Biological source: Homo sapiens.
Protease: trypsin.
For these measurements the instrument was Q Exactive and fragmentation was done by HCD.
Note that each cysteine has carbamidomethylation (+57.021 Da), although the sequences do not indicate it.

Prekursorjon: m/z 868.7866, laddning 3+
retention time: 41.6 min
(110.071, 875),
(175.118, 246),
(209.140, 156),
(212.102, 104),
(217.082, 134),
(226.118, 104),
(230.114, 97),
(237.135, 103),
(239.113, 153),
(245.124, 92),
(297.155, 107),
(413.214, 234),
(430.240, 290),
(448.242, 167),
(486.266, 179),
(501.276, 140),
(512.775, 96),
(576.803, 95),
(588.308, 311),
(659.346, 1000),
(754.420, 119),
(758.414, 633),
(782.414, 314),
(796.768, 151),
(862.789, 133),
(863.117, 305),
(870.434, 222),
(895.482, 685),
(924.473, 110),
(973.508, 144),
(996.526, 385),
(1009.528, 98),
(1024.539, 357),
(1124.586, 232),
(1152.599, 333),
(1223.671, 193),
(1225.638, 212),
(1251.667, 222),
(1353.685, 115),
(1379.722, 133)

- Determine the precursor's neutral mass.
  The expression (m/z − 1.00728) × 3 evaluates to 2603.338 Da.

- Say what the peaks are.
  110.071  imm H
175.118  y1
209.140  int(HV-CO)
212.102  int(QT-H2O)
217.082  b2
226.118  int(PQ)
230.114  int(QT)
237.135  int(HV)
239.113  int(TH)
245.124  y2-NH3
297.155  int(PQA)
413.214  y4-NH3
430.240  y4
448.242  y9 2+
486.266  b4
501.276  y5
512.775  b9 2+
576.803  b10 2+
588.308  y6
659.346  y7
754.420  a7
758.414  y8
782.414  b7
862.789  parent-H2O 3+
863.117  parent-NH3 3+
973.508  b17 2+
996.526  y10
1024.539  b9
1124.586  y11
1152.599  b10
1223.671  a11
1251.667  b11
1353.685  y13
1379.722  b12

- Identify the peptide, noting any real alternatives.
  SEIRPQAIEQVQTQTHVASAPASR (0.99)